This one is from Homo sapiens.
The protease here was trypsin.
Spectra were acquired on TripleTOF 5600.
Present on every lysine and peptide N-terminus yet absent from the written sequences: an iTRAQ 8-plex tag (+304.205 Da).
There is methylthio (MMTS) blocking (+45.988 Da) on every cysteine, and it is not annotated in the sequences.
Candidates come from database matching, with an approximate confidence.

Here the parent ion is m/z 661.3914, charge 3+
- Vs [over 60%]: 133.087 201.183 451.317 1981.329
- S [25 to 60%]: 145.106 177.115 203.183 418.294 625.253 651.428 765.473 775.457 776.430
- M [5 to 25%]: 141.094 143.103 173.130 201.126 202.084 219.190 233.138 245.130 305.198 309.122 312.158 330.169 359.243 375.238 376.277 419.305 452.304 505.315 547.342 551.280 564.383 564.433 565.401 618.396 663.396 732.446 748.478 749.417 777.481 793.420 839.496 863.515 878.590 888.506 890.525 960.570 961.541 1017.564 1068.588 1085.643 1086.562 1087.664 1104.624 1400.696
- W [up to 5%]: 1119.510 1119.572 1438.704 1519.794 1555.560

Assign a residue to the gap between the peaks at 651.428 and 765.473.
The residue matching the gap of 114.045 is asparagine (N), residue mass 114.043.

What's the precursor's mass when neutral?
The neutral mass is 1981.152 Da, from (m/z − 1.00728) × 3.

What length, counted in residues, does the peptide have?
Residue count: 12.

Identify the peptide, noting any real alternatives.
LEDILESINSIK
How sure: secure
Runners-up: n/a

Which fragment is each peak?
m/z 451.317: y(1)
m/z 775.457: b(4)
m/z 418.294: b(1)
m/z 765.473: y(4)
m/z 651.428: y(3)
m/z 547.342: b(2)
m/z 1017.564: b(6)
m/z 1104.624: b(7)

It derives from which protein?
Transmembrane emp24 domain-containing protein 5 (TMED5, Q9Y3A6), residues 153 to 164.

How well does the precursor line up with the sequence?
The theoretical m/z is 661.3925, which gives an error of -1.7 ppm.